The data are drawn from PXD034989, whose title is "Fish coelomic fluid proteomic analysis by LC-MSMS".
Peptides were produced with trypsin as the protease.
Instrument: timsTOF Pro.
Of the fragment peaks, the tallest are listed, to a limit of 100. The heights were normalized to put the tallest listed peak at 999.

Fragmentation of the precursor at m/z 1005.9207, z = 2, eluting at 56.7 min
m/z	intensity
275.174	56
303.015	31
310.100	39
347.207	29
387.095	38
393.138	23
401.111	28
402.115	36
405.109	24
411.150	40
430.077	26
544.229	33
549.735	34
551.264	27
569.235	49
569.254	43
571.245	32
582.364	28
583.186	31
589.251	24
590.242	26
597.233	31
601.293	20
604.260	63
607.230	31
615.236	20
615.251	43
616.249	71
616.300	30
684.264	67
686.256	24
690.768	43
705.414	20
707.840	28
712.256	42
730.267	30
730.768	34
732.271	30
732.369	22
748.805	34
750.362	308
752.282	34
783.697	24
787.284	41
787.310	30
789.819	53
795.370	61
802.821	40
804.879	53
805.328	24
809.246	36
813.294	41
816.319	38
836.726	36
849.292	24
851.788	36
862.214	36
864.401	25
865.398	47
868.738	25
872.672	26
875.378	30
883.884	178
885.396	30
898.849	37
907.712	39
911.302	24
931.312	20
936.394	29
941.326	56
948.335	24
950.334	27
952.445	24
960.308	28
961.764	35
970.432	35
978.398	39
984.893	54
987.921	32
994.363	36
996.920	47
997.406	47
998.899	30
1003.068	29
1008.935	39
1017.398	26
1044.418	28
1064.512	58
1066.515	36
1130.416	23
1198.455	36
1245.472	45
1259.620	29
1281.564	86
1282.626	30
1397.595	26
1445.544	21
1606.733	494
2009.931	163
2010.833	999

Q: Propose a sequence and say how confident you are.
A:
- EDC[Carbamidomethyl]PIDGC[Carbamidomethyl]LSNPC[Carbamidomethyl]FAGAK (0.99)

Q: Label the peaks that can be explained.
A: 275.174 is y3 | 750.362 is y7 | 864.401 is y8 | 1064.512 is y10 | 1281.564 is y12 | 1606.733 is y15 | 883.884 is y16²⁺ | 405.109 is b3 | 615.251 is b5 | 730.267 is b6 | 787.284 is b7 | 604.260 is y11-NH3²⁺ | 795.370 is y15-NH3²⁺ | 875.378 is y16-NH3²⁺ | 387.095 is b3-H2O | 597.233 is b5-H2O | 712.256 is b6-H2O | 996.920 is precursor-H2O²⁺ | 997.406 is precursor-NH3²⁺ | 2010.833 is precursor

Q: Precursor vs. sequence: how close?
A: With a calculated m/z of 1005.9213, the error comes to -0.6 ppm.

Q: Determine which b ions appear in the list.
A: b3, b5, b6 and b7.

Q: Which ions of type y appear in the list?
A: y3, y7, y8, y10, y12, y15 and y16.

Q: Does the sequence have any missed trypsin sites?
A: No site was missed.